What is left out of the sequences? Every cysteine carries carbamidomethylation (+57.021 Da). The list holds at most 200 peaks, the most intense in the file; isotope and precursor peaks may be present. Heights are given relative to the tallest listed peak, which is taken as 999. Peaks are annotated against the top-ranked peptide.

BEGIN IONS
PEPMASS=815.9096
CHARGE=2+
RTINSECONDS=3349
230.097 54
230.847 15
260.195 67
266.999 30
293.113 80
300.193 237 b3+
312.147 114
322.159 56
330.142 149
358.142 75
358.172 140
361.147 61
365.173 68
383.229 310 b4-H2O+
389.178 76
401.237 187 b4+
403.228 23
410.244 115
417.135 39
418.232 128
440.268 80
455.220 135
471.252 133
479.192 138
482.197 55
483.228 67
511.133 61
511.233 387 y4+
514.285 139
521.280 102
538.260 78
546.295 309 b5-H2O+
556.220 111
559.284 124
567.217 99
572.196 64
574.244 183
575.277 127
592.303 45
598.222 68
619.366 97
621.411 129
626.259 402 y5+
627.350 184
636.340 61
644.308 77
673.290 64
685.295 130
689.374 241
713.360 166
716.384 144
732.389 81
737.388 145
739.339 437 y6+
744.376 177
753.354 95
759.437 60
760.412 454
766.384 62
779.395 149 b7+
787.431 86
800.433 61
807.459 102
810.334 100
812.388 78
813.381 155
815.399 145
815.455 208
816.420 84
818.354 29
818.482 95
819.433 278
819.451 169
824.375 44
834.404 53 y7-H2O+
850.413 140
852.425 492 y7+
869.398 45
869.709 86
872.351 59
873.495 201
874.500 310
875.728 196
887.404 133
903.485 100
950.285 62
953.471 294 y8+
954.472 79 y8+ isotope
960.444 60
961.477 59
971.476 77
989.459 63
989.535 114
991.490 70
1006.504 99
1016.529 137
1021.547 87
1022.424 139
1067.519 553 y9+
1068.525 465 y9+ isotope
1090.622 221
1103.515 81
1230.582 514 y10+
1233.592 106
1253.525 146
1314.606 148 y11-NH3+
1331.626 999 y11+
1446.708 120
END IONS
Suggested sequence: SVITYNTLIDGFCK - 0.99
Modified residues: only the fixed ones | Molecular formula: C73H115N17O23S | Mass error: -1.6 ppm | Explained intensity: 38% | Bonds covered: 8 of 13 | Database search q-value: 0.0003 | Order not fixed by the main ion series: S1-I3, G11-K14

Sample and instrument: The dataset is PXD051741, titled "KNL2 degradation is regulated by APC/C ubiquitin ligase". Sample source (organism): Arabidopsis thaliana. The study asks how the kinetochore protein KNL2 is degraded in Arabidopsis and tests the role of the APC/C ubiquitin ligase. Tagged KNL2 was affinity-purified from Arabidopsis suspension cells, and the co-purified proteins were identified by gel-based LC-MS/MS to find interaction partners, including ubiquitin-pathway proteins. Sample conditions: extract: IgG bead affinity purification, in-gel tryptic digest. Protease: trypsin. Acquisition instrument: maXis.